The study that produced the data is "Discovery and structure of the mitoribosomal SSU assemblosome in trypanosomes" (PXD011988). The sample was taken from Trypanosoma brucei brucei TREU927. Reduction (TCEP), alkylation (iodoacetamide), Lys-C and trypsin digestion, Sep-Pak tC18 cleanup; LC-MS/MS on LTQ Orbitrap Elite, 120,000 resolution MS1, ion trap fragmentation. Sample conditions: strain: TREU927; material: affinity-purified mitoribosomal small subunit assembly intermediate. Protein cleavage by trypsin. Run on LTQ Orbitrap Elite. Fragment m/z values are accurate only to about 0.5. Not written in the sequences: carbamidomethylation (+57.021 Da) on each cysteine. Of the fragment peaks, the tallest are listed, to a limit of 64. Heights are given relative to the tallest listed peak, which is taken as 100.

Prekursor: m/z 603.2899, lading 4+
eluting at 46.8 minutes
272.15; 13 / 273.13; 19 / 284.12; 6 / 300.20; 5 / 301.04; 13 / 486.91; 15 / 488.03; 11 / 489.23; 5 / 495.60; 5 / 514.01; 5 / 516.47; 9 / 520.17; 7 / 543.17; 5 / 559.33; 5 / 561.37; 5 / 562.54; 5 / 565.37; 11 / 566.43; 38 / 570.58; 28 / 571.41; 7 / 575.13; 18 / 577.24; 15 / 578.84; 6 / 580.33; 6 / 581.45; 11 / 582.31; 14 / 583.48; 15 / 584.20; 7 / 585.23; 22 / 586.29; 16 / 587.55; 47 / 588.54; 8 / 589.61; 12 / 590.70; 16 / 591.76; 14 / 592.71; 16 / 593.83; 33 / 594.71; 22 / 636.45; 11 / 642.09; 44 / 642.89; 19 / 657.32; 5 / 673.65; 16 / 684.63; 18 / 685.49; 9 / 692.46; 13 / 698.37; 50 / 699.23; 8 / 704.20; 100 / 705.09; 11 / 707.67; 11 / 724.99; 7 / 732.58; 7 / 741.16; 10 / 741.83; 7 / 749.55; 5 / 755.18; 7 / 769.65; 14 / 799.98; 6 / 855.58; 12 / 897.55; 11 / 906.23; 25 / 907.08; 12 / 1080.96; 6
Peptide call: NWWLTGGNNYELVHEVGHER (prob. 90%)
Mods: none | Chemical formula: C108H152N32O32 | Calculated mass: 2409.1250 Da | Error: +2.3 ppm | Matched intensity: 31% | Bonds covered: 6 of 19 | Protein match: Uncharacterized protein (Tb10.6k15.1310, Q38A63) | Protein positions: 59-78 | Taxon: Trypanosoma brucei | Observed mass: 2409.130 Da | Order taken from the database: N1-W2, G6-N9, Y10-L12, V13-R20
Fragment ions:
272.15; 13 (n/a) / 273.13; 19 (a(2)) / 284.12; 6 (b(2)-NH3) / 300.20; 5 (n/a) / 301.04; 13 (b(2)) / 486.91; 15 (n/a) / 488.03; 11 (n/a) / 489.23; 5 (n/a) / 495.60; 5 (n/a) / 514.01; 5 (n/a) / 516.47; 9 (n/a) / 520.17; 7 (n/a) / 543.17; 5 (n/a) / 559.33; 5 (n/a) / 561.37; 5 (n/a) / 562.54; 5 (n/a) / 565.37; 11 (n/a) / 566.43; 38 (n/a) / 570.58; 28 (n/a) / 571.41; 7 (n/a) / 575.13; 18 (n/a) / 577.24; 15 (n/a) / 578.84; 6 (n/a) / 580.33; 6 (y(5)-NH3) / 581.45; 11 (n/a) / 582.31; 14 (b(4)-H2O) / 583.48; 15 (n/a) / 584.20; 7 (n/a) / 585.23; 22 (n/a) / 586.29; 16 (n/a) / 587.55; 47 (n/a) / 588.54; 8 (n/a) / 589.61; 12 (n/a) / 590.70; 16 (n/a) / 591.76; 14 (n/a) / 592.71; 16 (n/a) / 593.83; 33 (y(10)-H2O(2+)) / 594.71; 22 (n/a) / 636.45; 11 (n/a) / 642.09; 44 (y(17)(3+)) / 642.89; 19 (n/a) / 657.32; 5 (n/a) / 673.65; 16 (n/a) / 684.63; 18 (y(11)(2+)) / 685.49; 9 (n/a) / 692.46; 13 (n/a) / 698.37; 50 (n/a) / 699.23; 8 (n/a) / 704.20; 100 (y(18)(3+)) / 705.09; 11 (n/a) / 707.67; 11 (n/a) / 724.99; 7 (b(12)(2+)) / 732.58; 7 (n/a) / 741.16; 10 (n/a) / 741.83; 7 (n/a) / 749.55; 5 (n/a) / 755.18; 7 (n/a) / 769.65; 14 (n/a) / 799.98; 6 (n/a) / 855.58; 12 (y(15)(2+)) / 897.55; 11 (n/a) / 906.23; 25 (y(16)(2+)) / 907.08; 12 (n/a) / 1080.96; 6 (n/a)